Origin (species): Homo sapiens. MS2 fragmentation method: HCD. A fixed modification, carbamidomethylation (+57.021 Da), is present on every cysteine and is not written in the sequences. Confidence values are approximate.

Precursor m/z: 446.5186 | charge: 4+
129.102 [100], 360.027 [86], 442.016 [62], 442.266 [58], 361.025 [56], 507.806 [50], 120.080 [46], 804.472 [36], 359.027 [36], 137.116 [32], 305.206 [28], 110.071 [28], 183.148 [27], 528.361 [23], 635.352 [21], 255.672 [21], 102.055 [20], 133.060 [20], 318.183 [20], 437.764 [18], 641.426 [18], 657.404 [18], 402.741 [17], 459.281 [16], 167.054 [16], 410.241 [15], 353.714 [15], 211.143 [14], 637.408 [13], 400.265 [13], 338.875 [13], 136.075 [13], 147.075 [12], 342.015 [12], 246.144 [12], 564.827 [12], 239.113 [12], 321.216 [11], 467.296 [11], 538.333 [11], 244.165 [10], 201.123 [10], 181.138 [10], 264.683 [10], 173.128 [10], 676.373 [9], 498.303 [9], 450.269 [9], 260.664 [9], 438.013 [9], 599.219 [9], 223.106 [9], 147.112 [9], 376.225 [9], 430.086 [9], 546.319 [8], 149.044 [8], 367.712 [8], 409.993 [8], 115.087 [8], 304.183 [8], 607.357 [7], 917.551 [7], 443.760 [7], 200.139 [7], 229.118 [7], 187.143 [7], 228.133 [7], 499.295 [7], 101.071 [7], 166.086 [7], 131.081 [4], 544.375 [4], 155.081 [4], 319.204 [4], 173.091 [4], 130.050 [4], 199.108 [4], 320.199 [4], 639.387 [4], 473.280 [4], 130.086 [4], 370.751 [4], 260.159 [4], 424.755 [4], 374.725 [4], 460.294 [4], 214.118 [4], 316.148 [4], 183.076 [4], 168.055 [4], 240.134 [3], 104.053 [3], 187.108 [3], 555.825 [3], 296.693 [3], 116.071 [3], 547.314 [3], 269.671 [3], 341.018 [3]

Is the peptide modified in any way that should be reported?
No, none.

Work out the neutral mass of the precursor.
1782.045 Da; that is (m/z − 1.00728) times 4.

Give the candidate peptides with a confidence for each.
{"EAKKVVNPLFEKRPK": "firm"}

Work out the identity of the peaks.
102.055	a1
120.080	Imm-F
129.102	y1-H2O
130.086	y1-NH3
147.112	y1
173.091	a2
183.076	b2-H2O
244.165	y2
264.683	y4 2+
269.671	b5-H2O 2+
319.204	b6-H2O 2+
320.199	y5-H2O 2+
338.875	y8 3+
376.225	b10 3+
400.265	y3
402.741	y6 2+
410.241	VVNP internal
424.755	b8-H2O 2+
442.016	p-H2O 4+
442.266	p-NH3 4+
450.269	y7-H2O 2+
459.281	y7 2+
499.295	y8-NH3 2+
507.806	y8 2+
528.361	y4
538.333	b5-H2O
546.319	b14 3+
555.825	y9-H2O 2+
564.827	y9 2+
637.408	b6-H2O
639.387	y5-H2O
657.404	y5
804.472	y6
917.551	y7

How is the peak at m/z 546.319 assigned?
It is b14 3+ at m/z 546.319: the first 14 residues (EAKKVVNPLFEKRP), charge 3+.